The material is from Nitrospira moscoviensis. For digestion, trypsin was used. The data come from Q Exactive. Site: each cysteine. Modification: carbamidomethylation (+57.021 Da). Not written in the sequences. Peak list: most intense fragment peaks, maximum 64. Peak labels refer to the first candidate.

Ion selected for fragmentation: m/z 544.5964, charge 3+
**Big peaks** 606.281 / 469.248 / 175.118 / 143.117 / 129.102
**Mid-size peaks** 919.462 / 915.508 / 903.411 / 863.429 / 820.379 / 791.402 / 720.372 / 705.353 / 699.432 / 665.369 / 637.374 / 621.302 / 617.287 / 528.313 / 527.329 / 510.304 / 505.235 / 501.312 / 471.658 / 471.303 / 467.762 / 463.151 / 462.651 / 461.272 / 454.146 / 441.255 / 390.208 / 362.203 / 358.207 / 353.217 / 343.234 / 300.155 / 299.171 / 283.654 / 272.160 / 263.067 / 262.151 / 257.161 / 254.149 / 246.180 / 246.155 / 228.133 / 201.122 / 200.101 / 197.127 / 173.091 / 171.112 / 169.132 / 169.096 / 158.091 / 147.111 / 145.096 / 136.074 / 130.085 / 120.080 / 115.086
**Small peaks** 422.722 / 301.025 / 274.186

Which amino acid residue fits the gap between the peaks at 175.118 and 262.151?
The gap comes to 87.033. The residue that fits is serine (S), residue mass 87.032.

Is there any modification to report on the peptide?
Yes, the peptide is modified: oxidation on M8.

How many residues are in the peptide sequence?
Length: 15 residues.

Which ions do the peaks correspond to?
- y1-NH3, 158.091
- y1, 175.118
- y2, 262.151
- b6++, 283.654
- y3, 390.208
- a5, 441.255
- b5, 469.248
- y4, 505.235
- y5, 606.281
- a7, 637.374
- b7, 665.369
- y6, 705.353
- y7, 820.379
- b9-CH4SO, 863.429
- y8-CH4SO, 903.411

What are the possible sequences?
GSRPAPVM[Oxidation]DVTDQSR
Estimated probability: 99%
Close rivals: nothing close

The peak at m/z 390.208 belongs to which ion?
At m/z 390.208 the ion is y3, which denotes the last 3 residues (QSR), charge 1+.

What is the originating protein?
HTH HARE-type domain-containing protein (NITMOv2_0042, A0A0K2G697), residues 73 to 87.

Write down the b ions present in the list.
b5, b6 and b7.

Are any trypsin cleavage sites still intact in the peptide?
None present.